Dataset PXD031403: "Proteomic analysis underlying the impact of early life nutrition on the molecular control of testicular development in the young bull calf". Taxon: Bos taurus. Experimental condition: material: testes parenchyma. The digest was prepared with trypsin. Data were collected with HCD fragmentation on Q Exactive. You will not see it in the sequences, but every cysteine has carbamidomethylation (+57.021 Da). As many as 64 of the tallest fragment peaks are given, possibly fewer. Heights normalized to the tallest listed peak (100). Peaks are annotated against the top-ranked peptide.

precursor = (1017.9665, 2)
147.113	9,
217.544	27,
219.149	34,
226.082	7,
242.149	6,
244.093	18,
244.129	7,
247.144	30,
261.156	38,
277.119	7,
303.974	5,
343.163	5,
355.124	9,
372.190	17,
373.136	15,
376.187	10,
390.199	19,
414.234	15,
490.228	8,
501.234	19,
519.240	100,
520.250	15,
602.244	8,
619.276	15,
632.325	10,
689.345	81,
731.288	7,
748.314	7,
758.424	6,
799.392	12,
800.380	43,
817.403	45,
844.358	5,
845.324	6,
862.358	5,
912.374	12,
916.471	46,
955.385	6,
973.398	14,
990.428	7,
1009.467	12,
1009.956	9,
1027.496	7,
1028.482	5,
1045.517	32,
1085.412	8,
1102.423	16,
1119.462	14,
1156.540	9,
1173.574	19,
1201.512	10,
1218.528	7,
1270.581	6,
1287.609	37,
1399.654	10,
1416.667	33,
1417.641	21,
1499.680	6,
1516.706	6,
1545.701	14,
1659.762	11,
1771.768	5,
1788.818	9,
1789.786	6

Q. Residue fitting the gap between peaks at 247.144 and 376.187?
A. A gap of 129.043 fits glutamate (E), residue mass 129.043.

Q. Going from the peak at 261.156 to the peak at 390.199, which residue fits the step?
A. The interval measures 129.043 and matches glutamate (E), residue mass 129.043.

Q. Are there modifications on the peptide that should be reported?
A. Nope.

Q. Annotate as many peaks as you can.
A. 147.11 [y1 +K] | 261.16 [y2 +N] | 390.20 [y3 +E] | 519.24 [y4 +E] | 632.33 [y5 +I] | 689.35 [y6 +G] | 817.40 [y7 +Q] | 916.47 [y8 +V] | 1045.52 [y9 +E] | 1173.57 [y10 +Q] | 1287.61 [y11 +N] | 1416.67 [y12 +E] | 1545.70 [y13 +E] | 1659.76 [y14 +N] | 247.14 [b2 +VF] | 376.19 [b3 +E] | 490.23 [b4 +N] | 619.28 [b5 +E] | 748.31 [b6 +E] | 862.36 [b7 +N] | 990.43 [b8 +Q] | 1119.46 [b9 +E] | 1218.53 [b10 +V] | 1516.71 [b13 +QGI] | 244.13 [y2-NH3] | 372.19 [y3-H2O] | 501.23 [y4-H2O] | 799.39 [y7-H2O] | 800.38 [y7-NH3] | 1027.50 [y9-H2O] | 1028.48 [y9-NH3] | 1156.54 [y10-NH3] | 1270.58 [y11-NH3] | 1771.77 [y15-NH3] | 602.24 [b5-NH3] | 731.29 [b6-NH3] | 844.36 [b7-H2O] | 845.32 [b7-NH3] | 973.40 [b8-NH3] | 1102.42 [b9-NH3] | 1201.51 [b10-NH3] | 1499.68 [b13-NH3] | 219.15 [a2] | 1009.47 [parent-NH3 2+] | 226.08 [int(EN-H2O)] | 244.09 [int(EN)] | 277.12 [int(FE)] | 355.12 [int(ENE-H2O)] | 373.14 [int(ENE)]

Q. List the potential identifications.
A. VFENEENQEVQGIEENK
Assignment confidence: very high, 99%

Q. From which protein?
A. Family with sequence similarity 114 member A1 (FAM114A1, A0A3Q1NHI6), residues 404 to 420.

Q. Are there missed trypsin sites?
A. There are none.

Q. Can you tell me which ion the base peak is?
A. m/z 519.240 represents y4, namely the last 4 residues (EENK), charge 1+.

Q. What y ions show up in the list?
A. y1, y2, y3, y4, y5, y6, y7, y8, y9, y10, y11, y12, y13 and y14.